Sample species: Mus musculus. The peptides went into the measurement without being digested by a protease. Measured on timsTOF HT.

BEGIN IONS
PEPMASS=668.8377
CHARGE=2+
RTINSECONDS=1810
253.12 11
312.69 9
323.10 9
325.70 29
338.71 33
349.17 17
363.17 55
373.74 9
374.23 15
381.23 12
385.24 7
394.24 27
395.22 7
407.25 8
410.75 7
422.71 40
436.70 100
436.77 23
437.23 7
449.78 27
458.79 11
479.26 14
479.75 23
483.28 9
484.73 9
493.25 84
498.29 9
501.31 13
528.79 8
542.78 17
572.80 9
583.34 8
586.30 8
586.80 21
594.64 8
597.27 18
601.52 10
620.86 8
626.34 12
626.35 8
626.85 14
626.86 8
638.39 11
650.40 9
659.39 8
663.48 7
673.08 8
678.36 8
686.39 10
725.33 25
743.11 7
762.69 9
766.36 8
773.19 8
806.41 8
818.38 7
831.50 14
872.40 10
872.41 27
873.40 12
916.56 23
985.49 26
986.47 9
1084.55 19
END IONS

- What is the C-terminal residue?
  Phenylalanine (F)

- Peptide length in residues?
  11 residues long.

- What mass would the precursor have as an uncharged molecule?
  First m/z − 1.00728, then × 2: 1335.661 Da.

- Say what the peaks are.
  253.12: y2, 363.17: b6^2+, 395.22: b3, 436.70: b7^2+, 484.73: b8-17^2+, 493.25: b8^2+, 542.78: b9^2+, 586.30: b10^2+, 597.27: b5, 725.33: b6, 872.40: b7, 985.49: b8, 1084.55: b9

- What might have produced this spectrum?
  RTHSDQFLVSF [99%]

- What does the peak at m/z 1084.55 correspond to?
  Assignment for m/z 1084.55: b9, i.e. the first 9 residues (RTHSDQFLV), charge 1+.

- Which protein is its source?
  ATP synthase F(1) complex subunit gamma, mitochondrial (Atp5f1c, Q91VR2), residues 143 to 153.

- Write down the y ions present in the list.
  y2.